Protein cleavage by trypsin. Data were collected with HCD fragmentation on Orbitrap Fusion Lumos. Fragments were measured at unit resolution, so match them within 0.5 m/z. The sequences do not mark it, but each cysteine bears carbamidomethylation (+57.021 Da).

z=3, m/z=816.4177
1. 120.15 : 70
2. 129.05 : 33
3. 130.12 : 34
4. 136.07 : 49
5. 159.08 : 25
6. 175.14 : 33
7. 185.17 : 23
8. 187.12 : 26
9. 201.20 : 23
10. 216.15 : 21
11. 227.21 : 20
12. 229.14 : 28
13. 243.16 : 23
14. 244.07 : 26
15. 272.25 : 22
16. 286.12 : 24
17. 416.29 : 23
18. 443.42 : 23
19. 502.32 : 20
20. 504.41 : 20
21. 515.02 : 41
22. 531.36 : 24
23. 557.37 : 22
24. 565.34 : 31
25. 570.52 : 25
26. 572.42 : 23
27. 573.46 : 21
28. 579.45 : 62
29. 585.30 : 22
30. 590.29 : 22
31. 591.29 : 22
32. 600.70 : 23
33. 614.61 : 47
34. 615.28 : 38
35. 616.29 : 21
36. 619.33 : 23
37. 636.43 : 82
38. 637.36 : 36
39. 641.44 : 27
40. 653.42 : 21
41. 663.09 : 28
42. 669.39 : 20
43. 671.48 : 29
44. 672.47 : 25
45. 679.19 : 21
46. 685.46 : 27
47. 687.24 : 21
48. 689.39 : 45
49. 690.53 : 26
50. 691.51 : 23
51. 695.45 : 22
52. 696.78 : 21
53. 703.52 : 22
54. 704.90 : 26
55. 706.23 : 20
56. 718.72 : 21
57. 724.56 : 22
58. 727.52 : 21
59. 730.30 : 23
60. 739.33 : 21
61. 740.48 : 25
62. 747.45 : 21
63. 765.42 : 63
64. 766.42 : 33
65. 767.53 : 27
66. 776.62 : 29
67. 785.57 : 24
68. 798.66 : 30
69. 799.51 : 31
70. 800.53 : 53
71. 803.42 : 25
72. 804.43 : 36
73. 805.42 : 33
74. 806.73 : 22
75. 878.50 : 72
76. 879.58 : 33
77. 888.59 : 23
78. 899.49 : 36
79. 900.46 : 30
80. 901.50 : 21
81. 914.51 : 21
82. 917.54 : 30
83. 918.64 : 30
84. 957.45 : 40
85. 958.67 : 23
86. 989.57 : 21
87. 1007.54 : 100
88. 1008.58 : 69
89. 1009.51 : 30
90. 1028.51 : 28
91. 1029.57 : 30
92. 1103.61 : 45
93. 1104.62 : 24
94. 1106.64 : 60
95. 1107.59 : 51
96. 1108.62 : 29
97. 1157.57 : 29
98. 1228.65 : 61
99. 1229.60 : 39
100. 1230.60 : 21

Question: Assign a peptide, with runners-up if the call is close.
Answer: LRENATDVEEALVEIEGYLQR [very high, 99%]

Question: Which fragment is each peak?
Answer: 136.07 [imm(Y)] | 175.14 [y1] | 416.29 [y3] | 504.41 [y8^2+] | 515.02 [b9^2+] | 579.45 [y4 or b10^2+] | 615.28 [b11^2+] | 619.33 [y5-17] | 636.43 [y5] | 637.36 [y5 13C] | 671.48 [b12^2+] | 685.46 [b6] | 747.45 [y6-18] | 765.42 [y6] | 766.42 [y6 13C] | 776.62 [b14-18^2+] | 785.57 [b14^2+] | 800.53 [b7] | 878.50 [y7] | 879.58 [y7 13C] | 899.49 [b8] | 989.57 [y8-18] | 1007.54 [y8] | 1008.58 [y8 13C] | 1028.51 [b9] | 1106.64 [y9] | 1107.59 [y9 13C] | 1157.57 [b10] | 1228.65 [b11] | 1229.60 [b11 13C]

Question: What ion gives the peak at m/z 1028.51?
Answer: The peak at m/z 1028.51 belongs to b9, i.e. the first 9 residues (LRENATDVE), charge 1+.